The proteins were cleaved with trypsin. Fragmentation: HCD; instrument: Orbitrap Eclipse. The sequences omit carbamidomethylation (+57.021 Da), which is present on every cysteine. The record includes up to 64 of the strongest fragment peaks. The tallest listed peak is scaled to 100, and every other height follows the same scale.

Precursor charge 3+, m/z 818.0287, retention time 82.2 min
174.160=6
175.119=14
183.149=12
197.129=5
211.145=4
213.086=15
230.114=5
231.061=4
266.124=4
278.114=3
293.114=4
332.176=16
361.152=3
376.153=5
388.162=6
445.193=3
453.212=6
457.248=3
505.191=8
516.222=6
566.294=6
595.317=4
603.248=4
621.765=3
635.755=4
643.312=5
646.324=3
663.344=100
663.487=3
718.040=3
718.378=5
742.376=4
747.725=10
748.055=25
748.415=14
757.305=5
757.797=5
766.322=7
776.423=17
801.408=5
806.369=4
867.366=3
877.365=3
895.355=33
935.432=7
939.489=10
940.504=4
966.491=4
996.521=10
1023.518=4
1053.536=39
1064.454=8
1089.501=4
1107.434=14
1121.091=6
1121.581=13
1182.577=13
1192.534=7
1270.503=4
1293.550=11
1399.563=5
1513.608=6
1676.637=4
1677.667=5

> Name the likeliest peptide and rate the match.
SYHQSYEPDYEGGYIPLYDR 0.99

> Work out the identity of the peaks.
y_1 +R at 175.12 | y_3 +YD at 453.21 | y_4 +L at 566.29 | y_5 +P at 663.34 | y_5^2+ at 332.18 | y_6 +I at 776.42 | y_7 +Y at 939.49 | y_8 +G at 996.52 | y_9 +G at 1053.54 | y_10 +E at 1182.58 | b_3 +SYH at 388.16 | b_4 +Q at 516.22 | b_5 +S at 603.25 | b_6 +Y at 766.32 | b_7 +E at 895.36 | b_9 +PD at 1107.43 | b_10 +Y at 1270.50 | b_10^2+ at 635.76 | b_11 +E at 1399.56 | b_13 +GG at 1513.61 | b_13^2+ at 757.31 | b_14 +Y at 1676.64 | y_5-NH3 at 646.32 | a_7 at 867.37 | internal IP-CO at 183.15 | internal IP at 211.15 | internal PD at 213.09 | internal HQ at 266.12 | internal GGY at 278.11 | internal YE at 293.11 | internal PDY at 376.15 | internal YEPD at 505.19